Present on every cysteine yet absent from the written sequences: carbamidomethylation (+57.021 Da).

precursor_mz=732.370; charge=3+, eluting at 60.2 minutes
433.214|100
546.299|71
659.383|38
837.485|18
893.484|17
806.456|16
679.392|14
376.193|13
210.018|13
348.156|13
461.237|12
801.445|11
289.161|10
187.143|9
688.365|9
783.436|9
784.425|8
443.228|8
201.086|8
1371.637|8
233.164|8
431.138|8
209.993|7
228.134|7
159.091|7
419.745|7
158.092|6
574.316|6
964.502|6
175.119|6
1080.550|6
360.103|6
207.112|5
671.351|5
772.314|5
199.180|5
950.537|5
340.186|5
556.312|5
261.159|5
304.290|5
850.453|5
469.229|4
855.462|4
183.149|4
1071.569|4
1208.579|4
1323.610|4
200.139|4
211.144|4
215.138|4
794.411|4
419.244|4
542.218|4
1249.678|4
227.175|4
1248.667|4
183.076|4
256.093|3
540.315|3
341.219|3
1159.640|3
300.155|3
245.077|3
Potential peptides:
  EAFILNIADEDASFILGSGGR | 99%
Modifications: none
Formula: C97H151N25O33
Cleavages seen: 17 of 20
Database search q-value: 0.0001
Protein: Domain K-type RNA binding proteins family protein (TGGT1_235930, A0A125YQ53)
Position in protein: 111-131
Residues whose order the peaks leave open: E1-A2, E10-D11
Ions assigned: 158.092 = y1-NH3, 175.119 = y1, 183.076 = b2-H2O, 199.180 = internal-IL-CO, 200.139 = internal-LN-CO, 201.086 = b2, 227.175 = internal-IL, 228.134 = internal-LN, 233.164 = internal-FI-CO, 245.077 = internal-DE, 261.159 = internal-FI, 289.161 = y3, 300.155 = internal-IAD, 341.219 = internal-ILN, 348.156 = b3, 360.103 = internal-DED, 376.193 = y4, 431.138 = internal-ADED, 433.214 = y5, 443.228 = b4-H2O, 461.237 = b4, 546.299 = y6, 556.312 = b5-H2O, 574.316 = b5, 659.383 = y7, 671.351 = b6-NH3, 688.365 = b6, 783.436 = b7-H2O, 784.425 = b7-NH3, 801.445 = b7, 806.456 = y8, 855.462 = b8-NH3, 893.484 = y9, 964.502 = y10, 1208.579 = y12, 1323.610 = y13, 1371.637 = b13-H2O

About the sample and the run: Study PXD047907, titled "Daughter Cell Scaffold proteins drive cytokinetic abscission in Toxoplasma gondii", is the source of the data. The sample derives from Toxoplasma gondii GT1. The digestion used trypsin. Acquisition was done on Q Exactive.